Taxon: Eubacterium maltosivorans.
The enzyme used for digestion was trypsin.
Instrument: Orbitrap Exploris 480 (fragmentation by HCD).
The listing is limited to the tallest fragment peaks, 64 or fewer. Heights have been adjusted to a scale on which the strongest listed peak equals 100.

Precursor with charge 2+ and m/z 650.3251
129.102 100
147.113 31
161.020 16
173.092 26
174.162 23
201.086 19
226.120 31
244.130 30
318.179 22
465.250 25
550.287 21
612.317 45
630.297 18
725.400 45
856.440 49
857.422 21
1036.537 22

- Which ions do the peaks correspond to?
  147.113 (y1), 318.179 (y3), 465.250 (y4), 612.317 (y5), 725.400 (y6), 856.440 (y7), 550.287 (y9^2), 201.086 (b2), 129.102 (y1-H2O), 244.130 (y2-NH3), 173.092 (a2)

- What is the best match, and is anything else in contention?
  AEDKMIFFGNK 0.99

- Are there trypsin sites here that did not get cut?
  1 altogether: after K4.

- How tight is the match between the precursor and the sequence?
  The expected m/z is 650.3237, making the error +2.1 ppm.

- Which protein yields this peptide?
  Type 1 encapsulin shell protein (CPZ25_005460, A0A4P9C5Y2), residues 115 to 125.